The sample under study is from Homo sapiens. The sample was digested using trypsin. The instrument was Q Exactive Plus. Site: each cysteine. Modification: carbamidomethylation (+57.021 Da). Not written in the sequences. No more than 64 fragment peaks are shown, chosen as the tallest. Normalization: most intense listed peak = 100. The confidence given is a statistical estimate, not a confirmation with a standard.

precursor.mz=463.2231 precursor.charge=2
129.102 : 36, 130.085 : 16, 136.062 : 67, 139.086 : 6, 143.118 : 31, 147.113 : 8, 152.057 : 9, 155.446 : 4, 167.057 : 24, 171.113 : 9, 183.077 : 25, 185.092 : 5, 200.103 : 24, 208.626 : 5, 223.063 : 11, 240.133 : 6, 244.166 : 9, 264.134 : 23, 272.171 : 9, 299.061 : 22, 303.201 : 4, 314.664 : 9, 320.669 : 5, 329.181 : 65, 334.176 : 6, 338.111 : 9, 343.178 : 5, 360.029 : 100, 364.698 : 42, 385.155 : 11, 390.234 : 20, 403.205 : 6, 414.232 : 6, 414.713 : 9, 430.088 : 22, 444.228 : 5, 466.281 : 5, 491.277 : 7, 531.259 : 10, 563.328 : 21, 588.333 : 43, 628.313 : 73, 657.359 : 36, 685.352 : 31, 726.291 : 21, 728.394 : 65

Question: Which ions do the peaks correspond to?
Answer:
- 147.11: y1 +K
- 303.20: y3 +GV
- 390.23: y4 +S
- 491.28: y5 +T
- 588.33: y6 +P
- 171.11: b2 +VA
- 338.11: b3 +S[+79.9663]
- 129.10: y1-H2O
- 130.09: y1-NH3
- 657.36: y7-H3PO4
- 329.18: y7-H3PO4++
- 728.39: y8-H3PO4
- 364.70: y8-H3PO4++
- 240.13: b3-H3PO4
- 143.12: a2
- 414.23: precursor-H3PO4++

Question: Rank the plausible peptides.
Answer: VAS[+79.9663]PTSGVK
Est. probability: 0.99

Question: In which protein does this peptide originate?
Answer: Insulin receptor substrate 2 (IRS2, Q9Y4H2), residues 1098 to 1106.

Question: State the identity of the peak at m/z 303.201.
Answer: The peak at m/z 303.201 comes from y3, that is, the last 3 residues (GVK), charge 1+.